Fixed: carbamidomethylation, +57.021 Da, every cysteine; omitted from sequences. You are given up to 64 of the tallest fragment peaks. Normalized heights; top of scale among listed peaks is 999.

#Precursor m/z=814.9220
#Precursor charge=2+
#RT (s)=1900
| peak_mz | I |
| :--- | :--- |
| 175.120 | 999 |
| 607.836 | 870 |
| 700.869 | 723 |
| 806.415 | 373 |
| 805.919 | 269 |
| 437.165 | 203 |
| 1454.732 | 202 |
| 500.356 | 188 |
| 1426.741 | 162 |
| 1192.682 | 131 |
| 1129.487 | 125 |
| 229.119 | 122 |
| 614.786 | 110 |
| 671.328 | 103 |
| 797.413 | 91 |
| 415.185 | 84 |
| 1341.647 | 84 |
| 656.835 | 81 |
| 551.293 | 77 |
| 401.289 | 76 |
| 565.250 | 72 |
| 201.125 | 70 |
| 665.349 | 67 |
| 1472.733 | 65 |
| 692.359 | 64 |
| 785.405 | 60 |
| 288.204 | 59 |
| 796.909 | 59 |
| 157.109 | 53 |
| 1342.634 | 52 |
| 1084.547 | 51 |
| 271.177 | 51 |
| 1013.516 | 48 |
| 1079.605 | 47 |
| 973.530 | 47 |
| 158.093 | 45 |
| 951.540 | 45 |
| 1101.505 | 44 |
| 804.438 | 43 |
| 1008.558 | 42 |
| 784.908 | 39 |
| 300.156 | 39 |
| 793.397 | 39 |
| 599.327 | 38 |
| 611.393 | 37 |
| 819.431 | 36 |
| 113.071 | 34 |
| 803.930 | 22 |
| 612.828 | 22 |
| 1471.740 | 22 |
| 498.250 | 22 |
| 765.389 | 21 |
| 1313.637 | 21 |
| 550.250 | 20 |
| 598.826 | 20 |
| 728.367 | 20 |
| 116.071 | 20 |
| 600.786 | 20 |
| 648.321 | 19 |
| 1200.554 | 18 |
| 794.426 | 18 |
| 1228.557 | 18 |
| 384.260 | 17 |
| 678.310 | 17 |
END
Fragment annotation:
y1 +R 175.12
y2 +I 288.20
y3 +L 401.29
y4 +V 500.36
y8 951.54
y9 +G 1008.56
y10 +A 1079.61
y11 +I 1192.68
y12 2+ +D(+21.98) 665.35
y13 2+ +A 700.87
y14 2+ +E 765.39
b2 +VE 229.12
b3 +A 300.16
b4 +D(+21.98) 437.17
b5 +I 550.25
b7 +AG 678.31
b11 1129.49
b11 2+ 565.25
b12 +V 1228.56
b12 2+ 614.79
b13 +L 1341.65
b13 2+ 671.33
b14 +I 1454.73
y1-H2O 157.11
y1-NH3 158.09
y2-NH3 271.18
y3-NH3 384.26
y5-H2O 611.39
y12-NH3 2+ 656.84
y13-NH3 2+ 692.36
a2 201.13
a11 1101.51
a14 1426.74
precursor-H2O 2+ 805.92
precursor-NH3 2+ 806.42
Possible sequences:
1. VEADIAGHGQEVLIR plus a sodium ion in place of a proton (+21.982 Da), site not determined, probability 0.90
Source protein: Myoglobin (MB, P68082)
Protein positions: 18-32
Species: Equus caballus
Precursor neutral mass: 1627.829 Da

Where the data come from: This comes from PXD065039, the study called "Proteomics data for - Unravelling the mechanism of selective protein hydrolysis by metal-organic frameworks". The material is from Bos taurus. Sample conditions: material: purified myoglobin; treatment: UiO-66 hydrolysis. The proteins had been digested by trypsin. Analysis was carried out on Q Exactive HF.